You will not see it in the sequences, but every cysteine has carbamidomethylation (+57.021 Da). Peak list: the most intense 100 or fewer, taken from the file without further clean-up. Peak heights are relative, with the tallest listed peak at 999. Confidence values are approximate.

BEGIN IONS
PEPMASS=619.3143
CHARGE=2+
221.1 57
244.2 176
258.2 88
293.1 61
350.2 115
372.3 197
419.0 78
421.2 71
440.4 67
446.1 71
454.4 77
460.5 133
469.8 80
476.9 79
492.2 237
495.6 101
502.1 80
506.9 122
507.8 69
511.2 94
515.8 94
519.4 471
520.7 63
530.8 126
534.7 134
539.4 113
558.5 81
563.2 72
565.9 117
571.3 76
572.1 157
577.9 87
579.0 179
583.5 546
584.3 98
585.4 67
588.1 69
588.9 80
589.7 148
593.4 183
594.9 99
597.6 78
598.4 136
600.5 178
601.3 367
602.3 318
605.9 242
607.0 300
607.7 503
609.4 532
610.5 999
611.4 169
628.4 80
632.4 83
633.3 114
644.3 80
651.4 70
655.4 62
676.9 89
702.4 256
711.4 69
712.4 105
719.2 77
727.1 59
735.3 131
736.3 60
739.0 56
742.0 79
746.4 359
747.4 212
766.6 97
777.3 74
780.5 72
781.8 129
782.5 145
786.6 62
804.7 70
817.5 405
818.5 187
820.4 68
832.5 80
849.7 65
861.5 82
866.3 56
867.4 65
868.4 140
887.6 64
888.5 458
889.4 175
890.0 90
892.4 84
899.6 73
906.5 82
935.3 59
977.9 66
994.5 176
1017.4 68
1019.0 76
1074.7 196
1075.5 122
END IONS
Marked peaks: 244.2 is y2 | 372.3 is y4 | 519.4 is y5 | 632.4 is y6 | 746.4 is y7 | 817.5 is y8 | 888.5 is y9 | 1074.7 is y11 | 221.1 is b2 | 350.2 is b3 | 421.2 is b4 | 492.2 is b5 | 719.2 is b7 | 866.3 is b8 | 994.5 is b10 | 702.4 is b7-NH3 | 610.5 is precursor-H2O++ | 747.4 is y7 iso1 | 818.5 is y8 iso1 | 889.4 is y9 iso1 | 1075.5 is y11 iso1
ID: YGEAANIFGAPK
Match probability: 99%
Runners-up: none
Elemental formula: C57H84N14O17
Precursor error: +0.1 ppm
Share of listed intensity explained: 35%
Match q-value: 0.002
Measured neutral mass: 1236.614 Da
Termini: one end was not made by the enzyme

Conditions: Material from Ceratopteris richardii was analysed. Experimental condition: run type: fraction series; material: frond extract; extract: native extract, size exclusion chromatography. The protease used was trypsin. The experiment used Orbitrap Fusion as its mass spectrometer. Fragments were measured at unit resolution, so match them within 0.5 m/z.